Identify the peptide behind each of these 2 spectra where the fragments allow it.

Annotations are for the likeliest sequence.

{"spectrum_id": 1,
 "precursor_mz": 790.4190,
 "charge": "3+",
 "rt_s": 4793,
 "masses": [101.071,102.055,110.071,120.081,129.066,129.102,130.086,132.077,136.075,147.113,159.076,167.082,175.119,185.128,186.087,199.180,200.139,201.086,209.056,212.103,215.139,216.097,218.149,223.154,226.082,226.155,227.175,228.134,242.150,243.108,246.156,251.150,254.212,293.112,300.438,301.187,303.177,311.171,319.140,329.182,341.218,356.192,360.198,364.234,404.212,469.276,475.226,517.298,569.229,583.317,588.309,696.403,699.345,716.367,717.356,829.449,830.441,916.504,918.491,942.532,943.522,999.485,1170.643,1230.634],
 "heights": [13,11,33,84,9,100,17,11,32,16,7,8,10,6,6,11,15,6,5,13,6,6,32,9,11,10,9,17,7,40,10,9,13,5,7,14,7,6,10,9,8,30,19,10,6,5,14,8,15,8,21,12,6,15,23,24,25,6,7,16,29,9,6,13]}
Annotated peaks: 175.119 [y1], 246.156 [y2], 360.198 [y3], 475.226 [y4], 588.309 [y5], 716.367 [y6], 829.449 [y7], 942.532 [y8], 243.108 [b2], 356.192 [b3], 469.276 [b4], 583.317 [b5], 696.403 [b6], 699.345 [y6-NH3], 226.082 [b2-NH3], 311.171 [int. NLT-H2O], 329.182 [int. NLT], 341.218 [int. ILN], 101.071 [immonium Q]
Interpretation: NQILNLTTDN[Deamidated]ANILLQIDNAR as its M+1 isotope (confidence 35%); else NQILNLTTDN[Deamidated]AN[Deamidated]ILLQIDNAR (confidence 35%); else NQILNLTTDNANILLQ[Deamidated]IDNAR as its M+1 isotope (confidence 20%)
Observed mass: 2368.235 Da (M+1 peak)

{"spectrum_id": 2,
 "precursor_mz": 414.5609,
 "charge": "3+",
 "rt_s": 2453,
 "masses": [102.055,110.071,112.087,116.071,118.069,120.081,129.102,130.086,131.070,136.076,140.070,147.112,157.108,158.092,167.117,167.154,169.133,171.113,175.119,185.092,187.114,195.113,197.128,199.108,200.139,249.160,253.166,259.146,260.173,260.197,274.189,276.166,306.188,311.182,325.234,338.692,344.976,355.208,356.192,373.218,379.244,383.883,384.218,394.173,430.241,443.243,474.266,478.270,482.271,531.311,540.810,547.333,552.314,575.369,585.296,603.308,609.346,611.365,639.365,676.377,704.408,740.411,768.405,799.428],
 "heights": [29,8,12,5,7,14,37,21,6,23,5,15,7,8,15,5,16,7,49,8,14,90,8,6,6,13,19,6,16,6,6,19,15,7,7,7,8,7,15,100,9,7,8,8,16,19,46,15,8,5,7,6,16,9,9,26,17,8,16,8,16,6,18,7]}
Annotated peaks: none made
Interpretation: not identified
Observed mass: 1240.661 Da

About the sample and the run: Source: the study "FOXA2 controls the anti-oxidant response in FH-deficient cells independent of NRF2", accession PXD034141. Species of origin: Mus musculus. The peptides come from proteins digested with trypsin. Instrument used: Q Exactive HF. Fragmentation used: HCD.